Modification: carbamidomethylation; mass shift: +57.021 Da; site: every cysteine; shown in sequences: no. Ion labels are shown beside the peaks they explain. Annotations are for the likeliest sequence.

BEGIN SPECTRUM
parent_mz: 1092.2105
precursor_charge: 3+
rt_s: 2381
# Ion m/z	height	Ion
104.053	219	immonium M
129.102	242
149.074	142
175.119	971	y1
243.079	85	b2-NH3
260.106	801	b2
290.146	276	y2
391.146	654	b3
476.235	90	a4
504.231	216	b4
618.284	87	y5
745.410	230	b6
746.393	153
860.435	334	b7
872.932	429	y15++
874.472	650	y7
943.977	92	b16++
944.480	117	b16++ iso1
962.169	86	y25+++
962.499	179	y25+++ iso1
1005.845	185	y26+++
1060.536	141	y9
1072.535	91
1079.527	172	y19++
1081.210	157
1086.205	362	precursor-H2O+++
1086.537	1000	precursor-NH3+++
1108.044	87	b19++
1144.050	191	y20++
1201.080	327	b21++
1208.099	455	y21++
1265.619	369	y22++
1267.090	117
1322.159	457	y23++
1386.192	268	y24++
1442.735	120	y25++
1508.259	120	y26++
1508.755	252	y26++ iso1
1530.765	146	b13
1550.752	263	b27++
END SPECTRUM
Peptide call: MQMLKLDKENAIDRAEQAEADKKQAEDR
Confidence in the match: 99%
Alternatives: none close
PTMs: none
Elemental formula: C134H228N42O49S2
Precursor mass error: +0.5 ppm
Intensity explained: 92%
Bond coverage: 15 of 27
Source protein: Tropomyosin beta chain (TPM2, P07951)
Measured neutral mass: 3273.610 Da
Order taken from the database: M1-Q2, N10-D13, R14-E16, Q17-E19, A20-D21, Q24-E26

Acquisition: Taxonomy: Homo sapiens. The sample: run type: fraction series; material: ureter tissue; clinical group: healthy; extract: whole tissue protein extract, OFFGel isoelectric focusing prefractionation, tryptic digest; method: Q Exactive, 120 min reversed-phase gradient, DDA; fraction: OFFGel fraction 2. Digestion was done with trypsin. Fragmentation by HCD.